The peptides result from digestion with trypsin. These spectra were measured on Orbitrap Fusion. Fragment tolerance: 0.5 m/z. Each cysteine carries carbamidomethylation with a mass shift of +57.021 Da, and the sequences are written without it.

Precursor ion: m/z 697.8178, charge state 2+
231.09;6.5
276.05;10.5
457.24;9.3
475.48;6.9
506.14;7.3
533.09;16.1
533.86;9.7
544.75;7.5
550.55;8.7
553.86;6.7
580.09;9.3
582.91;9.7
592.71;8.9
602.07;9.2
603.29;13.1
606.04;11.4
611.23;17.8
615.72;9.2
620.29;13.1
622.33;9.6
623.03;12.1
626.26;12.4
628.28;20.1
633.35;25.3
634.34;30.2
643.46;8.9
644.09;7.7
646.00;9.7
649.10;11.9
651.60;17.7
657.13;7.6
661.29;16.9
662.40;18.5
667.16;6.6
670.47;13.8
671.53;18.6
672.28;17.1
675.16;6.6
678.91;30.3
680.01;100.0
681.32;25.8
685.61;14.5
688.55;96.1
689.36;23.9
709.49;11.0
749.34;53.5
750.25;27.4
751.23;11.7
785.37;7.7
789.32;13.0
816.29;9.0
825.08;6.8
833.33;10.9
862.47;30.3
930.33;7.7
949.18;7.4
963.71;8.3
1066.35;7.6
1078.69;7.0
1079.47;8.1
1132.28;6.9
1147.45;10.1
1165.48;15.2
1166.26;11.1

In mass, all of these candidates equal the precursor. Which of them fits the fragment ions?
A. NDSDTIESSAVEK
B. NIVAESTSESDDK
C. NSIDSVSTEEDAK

Select A (NDSDTIESSAVEK). Matching b and y ions: 11 for A, 1 for B and 0 for C.

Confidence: 0.99
Ions assigned:
276.05: y2
620.29: y6
749.34: y7
862.47: y8
963.71: y9
1078.69: y10
1165.48: y11
949.18: b9
603.29: y6-NH3
1147.45: y11-H2O
628.28: b6-H2O
533.09: b5 or y5
688.55: prec-H2O 2+
750.25: y7 iso1